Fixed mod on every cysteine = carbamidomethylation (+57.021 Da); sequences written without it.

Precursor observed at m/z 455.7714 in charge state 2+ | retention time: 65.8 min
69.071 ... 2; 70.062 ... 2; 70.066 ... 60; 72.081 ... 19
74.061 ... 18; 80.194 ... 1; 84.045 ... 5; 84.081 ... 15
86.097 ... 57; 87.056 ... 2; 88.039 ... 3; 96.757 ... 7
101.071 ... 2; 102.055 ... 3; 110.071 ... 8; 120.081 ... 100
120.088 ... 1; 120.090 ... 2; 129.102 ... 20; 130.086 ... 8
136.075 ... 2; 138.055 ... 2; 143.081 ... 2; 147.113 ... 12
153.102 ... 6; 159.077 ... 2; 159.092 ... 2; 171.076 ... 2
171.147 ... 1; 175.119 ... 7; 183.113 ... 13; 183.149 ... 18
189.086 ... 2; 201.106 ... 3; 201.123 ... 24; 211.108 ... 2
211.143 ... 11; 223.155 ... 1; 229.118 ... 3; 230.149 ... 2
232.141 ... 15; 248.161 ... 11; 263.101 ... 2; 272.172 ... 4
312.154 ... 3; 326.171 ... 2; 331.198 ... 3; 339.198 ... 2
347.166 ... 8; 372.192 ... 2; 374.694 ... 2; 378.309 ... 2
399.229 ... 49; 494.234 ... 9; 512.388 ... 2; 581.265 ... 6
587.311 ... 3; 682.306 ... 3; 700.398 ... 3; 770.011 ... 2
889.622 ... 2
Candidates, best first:
  IPLQQPSK | 0.95
Modifications: none
Calculated mass: 909.5284 Da
Mass error: -0.1 ppm
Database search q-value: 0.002
Observed mass: 909.528 Da
Residues whose order the peaks leave open: P6-S7
Peak identities:
70.066: Imm-P
84.045: Imm-Q-17
84.081: Imm-K-17
86.097: Imm-L/I
101.071: Imm-Q
129.102: y1-18
130.086: y1-17
147.113: y1
183.149: a2
211.143: b2
331.198: y3
399.229: y7^2
587.311: y5
700.398: y6

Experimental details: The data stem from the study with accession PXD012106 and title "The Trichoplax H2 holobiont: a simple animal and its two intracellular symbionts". Sample: Trichoplax sp. H2. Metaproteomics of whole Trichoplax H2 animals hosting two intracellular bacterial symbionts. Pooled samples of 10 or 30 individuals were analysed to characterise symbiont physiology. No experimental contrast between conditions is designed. Sample details: material: whole animals. Cleavage enzyme: trypsin. Run on Q Exactive, fragmented with HCD.